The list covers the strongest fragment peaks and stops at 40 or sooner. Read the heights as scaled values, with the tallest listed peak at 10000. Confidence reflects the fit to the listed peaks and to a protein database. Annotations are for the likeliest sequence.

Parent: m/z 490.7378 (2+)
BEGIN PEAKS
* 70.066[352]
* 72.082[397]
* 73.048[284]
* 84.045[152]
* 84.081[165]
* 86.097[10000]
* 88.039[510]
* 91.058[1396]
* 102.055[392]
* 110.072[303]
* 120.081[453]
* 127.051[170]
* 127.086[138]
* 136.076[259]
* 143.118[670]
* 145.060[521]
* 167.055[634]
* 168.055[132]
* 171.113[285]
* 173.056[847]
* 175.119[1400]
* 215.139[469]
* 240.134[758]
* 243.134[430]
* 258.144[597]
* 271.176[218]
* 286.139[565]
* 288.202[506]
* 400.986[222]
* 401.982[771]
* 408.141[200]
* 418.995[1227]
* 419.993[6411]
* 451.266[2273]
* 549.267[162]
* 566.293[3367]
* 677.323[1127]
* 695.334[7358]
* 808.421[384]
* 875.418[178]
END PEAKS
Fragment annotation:
y1: 175.119
y2: 288.202
y3: 451.266
y4: 566.293
y5: 695.334
y6: 808.421
b2: 173.056
b3: 286.139
y2-NH3: 271.176
y4-NH3: 549.267
y5-H2O: 677.323
a1: 88.039
a2: 145.060
a3: 258.144
int. GL-CO: 143.118
int. GL: 171.113
int. LE-CO: 215.139
int. LE: 243.134
int. EDY: 408.141
Imm-E-H2O: 84.045
Imm-L/I: 86.097
Imm-E: 102.055
Imm-Y: 136.076
Candidates, best first:
1) DGLEDYIR (prob. 99%)
Modifications: none
Theoretical neutral mass: 979.4611 Da
Error: -0.0 ppm
Cleavages seen: 6 of 7
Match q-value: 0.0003
Protein: Glycerol kinase 2 (glpK2, Q51390)
Species: Pseudomonas aeruginosa
Neutral mass: 979.461 Da
Order not shown by the fragments: D1-G2

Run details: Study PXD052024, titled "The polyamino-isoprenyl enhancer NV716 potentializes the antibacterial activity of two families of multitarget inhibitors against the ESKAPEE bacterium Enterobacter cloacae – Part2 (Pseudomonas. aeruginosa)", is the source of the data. The sample derives from Pseudomonas aeruginosa BWHPSA046. Conditions of this sample: strain: PAO1; material: total cell lysate; extract: streptavidin enrichment of desthiobiotin-clicked proteins. Proteins were proteolysed with trypsin. Run on Q Exactive Plus. Peaks come from MaxQuant's processed lists, in which most multiply charged fragments are given as 1+.